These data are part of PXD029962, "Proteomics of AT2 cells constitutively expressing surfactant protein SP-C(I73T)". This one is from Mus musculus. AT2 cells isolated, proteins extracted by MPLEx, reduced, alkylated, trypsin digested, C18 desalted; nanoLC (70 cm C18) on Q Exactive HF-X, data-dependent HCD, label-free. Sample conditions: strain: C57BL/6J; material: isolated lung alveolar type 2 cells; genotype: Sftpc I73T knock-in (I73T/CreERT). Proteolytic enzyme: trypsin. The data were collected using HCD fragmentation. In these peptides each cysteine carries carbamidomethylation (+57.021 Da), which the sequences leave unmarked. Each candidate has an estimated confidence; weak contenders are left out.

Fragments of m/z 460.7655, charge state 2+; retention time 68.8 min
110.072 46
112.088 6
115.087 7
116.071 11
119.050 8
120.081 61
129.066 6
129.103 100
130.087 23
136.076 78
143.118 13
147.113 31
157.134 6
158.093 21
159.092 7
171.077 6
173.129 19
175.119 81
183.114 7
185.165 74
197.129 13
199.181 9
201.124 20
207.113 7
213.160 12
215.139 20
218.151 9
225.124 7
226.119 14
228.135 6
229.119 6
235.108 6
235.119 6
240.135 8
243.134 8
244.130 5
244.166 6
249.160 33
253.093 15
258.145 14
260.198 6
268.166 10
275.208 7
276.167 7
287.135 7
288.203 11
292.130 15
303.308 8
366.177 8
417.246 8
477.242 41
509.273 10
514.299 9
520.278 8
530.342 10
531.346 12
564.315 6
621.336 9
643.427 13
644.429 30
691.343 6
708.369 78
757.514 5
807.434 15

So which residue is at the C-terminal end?
Residue: arginine (R).

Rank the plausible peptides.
{"LVSGFLER": 0.99}

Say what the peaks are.
- imm. R-NH3, 112.088
- imm. F, 120.081
- y1-NH3, 158.093
- y1, 175.119
- a2, 185.165
- b2, 213.160
- int. VSG-H2O, 226.119
- int. VSG, 244.130
- y2-NH3, 287.135
- int. SGF, 292.130
- y3, 417.246
- y4, 564.315
- y5, 621.336
- y6-NH3, 691.343
- y6, 708.369
- y7, 807.434

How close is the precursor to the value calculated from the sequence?
Theory gives m/z 460.7636; the error is then +4.0 ppm.

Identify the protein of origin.
Tetratricopeptide repeat protein 21A (Ttc21a, Q8C0S4), residues 310 to 317.

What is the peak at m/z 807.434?
The signal at m/z 807.434 is annotated y7: the last 7 residues (VSGFLER), charge 1+.